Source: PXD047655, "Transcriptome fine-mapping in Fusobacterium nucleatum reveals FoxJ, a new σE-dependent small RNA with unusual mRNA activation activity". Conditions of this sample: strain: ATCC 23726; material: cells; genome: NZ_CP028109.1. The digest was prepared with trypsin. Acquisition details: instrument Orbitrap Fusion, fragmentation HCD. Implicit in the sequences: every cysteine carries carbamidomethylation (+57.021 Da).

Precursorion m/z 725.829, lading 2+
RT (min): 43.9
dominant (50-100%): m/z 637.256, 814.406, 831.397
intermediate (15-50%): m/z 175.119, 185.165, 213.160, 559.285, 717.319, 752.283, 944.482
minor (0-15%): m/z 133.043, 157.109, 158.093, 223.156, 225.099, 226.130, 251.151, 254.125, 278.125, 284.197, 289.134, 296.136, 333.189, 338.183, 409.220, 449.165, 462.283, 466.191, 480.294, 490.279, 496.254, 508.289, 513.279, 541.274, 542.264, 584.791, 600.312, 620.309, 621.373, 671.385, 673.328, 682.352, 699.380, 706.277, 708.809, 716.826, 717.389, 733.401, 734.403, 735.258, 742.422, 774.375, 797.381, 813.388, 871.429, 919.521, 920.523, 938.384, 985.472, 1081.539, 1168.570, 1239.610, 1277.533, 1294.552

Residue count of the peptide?
It has 12 residues.

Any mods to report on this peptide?
Yes - deamidation on N7.

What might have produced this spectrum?
RNLESVN[Deamidated]GNCMR - firm, 99%

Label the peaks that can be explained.
133.043  immonium C(cam)
157.109  y1-H2O
158.093  y1-NH3
175.119  y1
254.125  b2-NH3
289.134  y2-NH3
449.165  y3-NH3
466.191  y3
496.254  b4-NH3
513.279  b4
600.312  b5
637.256  y5
671.385  a6
682.352  b6-NH3
699.380  b6
716.826  prec-H2O 2+
717.319  prec-NH3 2+
735.258  y6-NH3
752.283  y6
797.381  b7-NH3
814.406  b7
871.429  b8
938.384  y8
985.472  b9
1277.533  y11-NH3
1294.552  y11

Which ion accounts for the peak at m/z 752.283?
What appears at m/z 752.283 is y6, namely the last 6 residues (NGNCMR), charge 1+.